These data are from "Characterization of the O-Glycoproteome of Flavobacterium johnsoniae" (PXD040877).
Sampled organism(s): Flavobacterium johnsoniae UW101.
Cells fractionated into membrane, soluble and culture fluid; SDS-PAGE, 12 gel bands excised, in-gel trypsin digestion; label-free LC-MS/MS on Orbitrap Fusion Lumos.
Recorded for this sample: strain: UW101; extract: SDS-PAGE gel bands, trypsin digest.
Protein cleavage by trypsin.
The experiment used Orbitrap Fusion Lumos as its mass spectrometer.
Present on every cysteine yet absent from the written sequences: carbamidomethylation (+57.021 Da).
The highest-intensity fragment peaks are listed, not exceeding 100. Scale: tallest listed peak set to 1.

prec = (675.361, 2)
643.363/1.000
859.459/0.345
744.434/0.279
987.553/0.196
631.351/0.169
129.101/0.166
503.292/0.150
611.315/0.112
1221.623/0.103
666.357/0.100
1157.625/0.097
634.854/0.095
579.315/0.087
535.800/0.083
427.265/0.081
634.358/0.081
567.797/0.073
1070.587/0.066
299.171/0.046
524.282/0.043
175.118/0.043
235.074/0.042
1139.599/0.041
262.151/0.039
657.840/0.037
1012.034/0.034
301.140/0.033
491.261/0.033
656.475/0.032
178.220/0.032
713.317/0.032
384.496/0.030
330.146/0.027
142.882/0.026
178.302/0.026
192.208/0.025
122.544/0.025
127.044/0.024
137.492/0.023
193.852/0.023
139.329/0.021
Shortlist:
#1 KSM(ox)KDIQGALSR	99%
Modifications: oxidation on M3
Monoisotopic mass: 1348.7133 Da
Matched intensity: 78%
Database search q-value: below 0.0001
Protein's organism: Flavobacterium johnsoniae
Precursor neutral mass: 1348.707 Da
Fragment annotation:
y1: 175.118
y2: 262.151
y5: 503.292
y6: 631.351
y7: 744.434
y8: 859.459
y9: 987.553
y10^2+: 567.797
y11: 1221.623
y11^2+: 611.315
b4: 491.261
y10-CH4SO: 1070.587
y10-CH4SO^2+: 535.800
y11-CH4SO: 1157.625
y11-CH4SO^2+: 579.315
b3-CH4SO: 299.171
b4-CH4SO: 427.265
prec-CH4SO^2+: 643.363
prec-H2O^2+: 666.357
internal SM(ox): 235.074